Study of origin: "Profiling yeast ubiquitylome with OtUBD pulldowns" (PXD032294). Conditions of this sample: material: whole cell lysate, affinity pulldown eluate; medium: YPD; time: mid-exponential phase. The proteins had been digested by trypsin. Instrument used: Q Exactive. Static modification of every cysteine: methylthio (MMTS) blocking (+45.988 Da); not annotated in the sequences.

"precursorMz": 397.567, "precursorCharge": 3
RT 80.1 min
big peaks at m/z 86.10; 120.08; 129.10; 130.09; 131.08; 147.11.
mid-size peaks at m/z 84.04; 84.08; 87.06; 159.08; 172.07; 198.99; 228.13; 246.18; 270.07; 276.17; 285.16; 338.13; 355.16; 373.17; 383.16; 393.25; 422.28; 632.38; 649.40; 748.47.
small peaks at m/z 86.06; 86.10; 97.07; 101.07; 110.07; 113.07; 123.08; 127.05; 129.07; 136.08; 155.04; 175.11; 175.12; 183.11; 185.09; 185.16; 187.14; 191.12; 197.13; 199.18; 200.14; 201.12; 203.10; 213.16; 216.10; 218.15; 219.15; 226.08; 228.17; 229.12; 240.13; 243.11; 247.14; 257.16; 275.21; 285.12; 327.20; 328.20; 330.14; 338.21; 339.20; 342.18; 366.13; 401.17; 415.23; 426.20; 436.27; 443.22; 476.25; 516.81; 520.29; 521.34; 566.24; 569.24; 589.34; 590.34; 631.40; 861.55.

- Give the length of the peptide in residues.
  Its length is 11 residues.

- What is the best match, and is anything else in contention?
  1) SAGNIVQVFKK (confidence 0.99)

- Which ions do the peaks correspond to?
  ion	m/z
immonium Q-NH3	84.04
immonium K-NH3	84.08
immonium L/I	86.10
immonium N	87.06
immonium Q	101.07
immonium F	120.08
internal AG	129.07
y1-H2O	129.10
y1-NH3	130.09
a2	131.08
y1	147.11
b2	159.08
internal GN	172.07
internal IV-CO	185.16
internal NI-CO	200.14
internal IV	213.16
b3	216.10
internal VF-CO	219.15
internal NI	228.13
internal AGN	243.11
internal VF	247.14
y2	275.21
internal FK	276.17
internal GNI	285.16
internal NIV	327.20
b4	330.14
a5	415.23
y3	422.28
b5-NH3	426.20
b5	443.22
y9^2	516.81
y4	521.34
y5-NH3	632.38
y5	649.40
y6	748.47
y7	861.55

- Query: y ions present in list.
  y1, y2, y3, y4, y5, y6, y7 and y9.

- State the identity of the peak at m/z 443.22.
  The peak at m/z 443.22 is the ion b5, which here means the first 5 residues (SAGNI), charge 1+.